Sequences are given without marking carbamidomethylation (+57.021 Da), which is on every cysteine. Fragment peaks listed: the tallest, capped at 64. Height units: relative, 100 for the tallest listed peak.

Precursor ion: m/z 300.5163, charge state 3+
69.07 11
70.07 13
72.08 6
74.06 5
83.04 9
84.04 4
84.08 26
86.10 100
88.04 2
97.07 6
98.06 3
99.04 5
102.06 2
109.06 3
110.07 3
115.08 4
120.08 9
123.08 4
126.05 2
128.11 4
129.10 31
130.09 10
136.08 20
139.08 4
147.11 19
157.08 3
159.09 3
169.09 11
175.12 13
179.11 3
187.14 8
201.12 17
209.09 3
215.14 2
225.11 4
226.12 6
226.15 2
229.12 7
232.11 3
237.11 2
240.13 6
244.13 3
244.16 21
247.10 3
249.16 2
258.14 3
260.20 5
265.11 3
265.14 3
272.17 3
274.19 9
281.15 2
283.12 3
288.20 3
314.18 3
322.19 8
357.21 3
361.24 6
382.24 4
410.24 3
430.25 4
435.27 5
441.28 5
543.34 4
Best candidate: IDKIWPK (confidence 0.50); or LDKIWPK (confidence 0.50)
Mass alone cannot separate the I and L versions.
Measured neutral mass: 898.527 Da
Peak assignments (best match): 70.07 imm. P, 74.06 y1++, 84.08 imm. K-NH3, 86.10 imm. L/I, 88.04 imm. D, 129.10 y1-H2O+, 130.09 y1-NH3+, 147.11 y1+, 159.09 imm. W, 201.12 a2+, 226.15 y2-H2O+, 229.12 b2+, 244.13 internal-DK, 244.16 y2+, 272.17 y4++, 357.21 b3+, 430.25 y3+, 543.34 y4+

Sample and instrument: The sample was obtained from Mus musculus. Digest: trypsin. Mass spectrometer used: Q Exactive Plus.